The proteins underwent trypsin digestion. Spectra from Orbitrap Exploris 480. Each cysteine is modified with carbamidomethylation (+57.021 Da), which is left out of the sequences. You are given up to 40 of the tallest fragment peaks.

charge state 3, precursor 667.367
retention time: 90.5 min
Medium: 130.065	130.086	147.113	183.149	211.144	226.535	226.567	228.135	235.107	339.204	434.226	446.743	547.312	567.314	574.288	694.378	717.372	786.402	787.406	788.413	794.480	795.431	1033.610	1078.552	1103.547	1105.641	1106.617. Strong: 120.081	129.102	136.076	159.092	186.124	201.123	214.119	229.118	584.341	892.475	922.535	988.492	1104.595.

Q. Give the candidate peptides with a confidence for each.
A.
  KIDVQPLQWPTFLDATK (confidence 99%)

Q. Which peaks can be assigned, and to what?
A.
| m/z | ion |
|---|---|
| 120.081 | immonium F |
| 129.102 | y1-H2O |
| 130.086 | y1-NH3 |
| 147.113 | y1 |
| 159.092 | immonium W |
| 183.149 | int(PL-CO) |
| 201.123 | int(ID-CO) |
| 211.144 | int(PL) |
| 228.135 | int(VQ) |
| 229.118 | int(ID) |
| 339.204 | b3-H2O |
| 434.226 | y4 |
| 446.743 | y8^2 |
| 547.312 | y5 |
| 567.314 | b5-NH3 |
| 574.288 | int(PTFLD) |
| 584.341 | b5 |
| 694.378 | y6 |
| 794.480 | b7 |
| 795.431 | y7 |
| 892.475 | y8 |
| 922.535 | b8 |
| 1078.552 | y9 |

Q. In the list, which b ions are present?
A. b5, b7 and b8.

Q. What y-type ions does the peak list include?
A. y1, y4, y5, y6, y7, y8 and y9.

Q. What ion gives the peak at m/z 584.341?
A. That's b5 at m/z 584.341, in other words the first 5 residues (KIDVQ), charge 1+.